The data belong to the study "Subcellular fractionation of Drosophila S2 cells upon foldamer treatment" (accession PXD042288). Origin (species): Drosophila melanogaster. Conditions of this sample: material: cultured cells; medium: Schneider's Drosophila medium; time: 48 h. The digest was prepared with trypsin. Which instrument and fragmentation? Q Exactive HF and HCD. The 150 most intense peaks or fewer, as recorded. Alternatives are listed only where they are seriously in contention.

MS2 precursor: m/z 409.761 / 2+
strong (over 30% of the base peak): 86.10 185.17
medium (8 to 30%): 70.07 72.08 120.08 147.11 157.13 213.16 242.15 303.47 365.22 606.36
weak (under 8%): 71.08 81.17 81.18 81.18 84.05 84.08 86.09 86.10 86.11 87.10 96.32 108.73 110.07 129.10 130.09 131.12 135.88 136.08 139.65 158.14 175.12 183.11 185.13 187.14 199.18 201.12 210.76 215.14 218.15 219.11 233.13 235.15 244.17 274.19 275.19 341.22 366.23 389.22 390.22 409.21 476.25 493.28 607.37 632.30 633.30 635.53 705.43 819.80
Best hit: LVLQFAK
ID confidence: 0.99
Elemental formula: C40H67N9O9 | Calculated monoisotopic mass: 817.5062 Da | Share of listed intensity explained: 72% | From protein: E1 ubiquitin-activating enzyme (Uba1, Q8T0L3) | Position in protein: 520-526 | Protein's organism: Drosophila melanogaster | Precursor neutral mass: 817.507 Da
Interpreted peaks:
72.08 → immonium V
84.05 → immonium Q-NH3
84.08 → immonium K-NH3
86.10 → immonium L/I
87.10 → immonium L/I isotope
120.08 → immonium F
129.10 → y1-H2O
130.09 → y1-NH3
147.11 → y1
185.17 → a2
201.12 → y2-NH3
213.16 → b2
218.15 → y2
219.11 → FA internal
242.15 → LQ internal
341.22 → VLQ internal
365.22 → y3
389.22 → LQF internal
390.22 → LQF internal isotope
476.25 → y4-NH3
493.28 → y4
606.36 → y5
607.37 → y5 isotope
705.43 → y6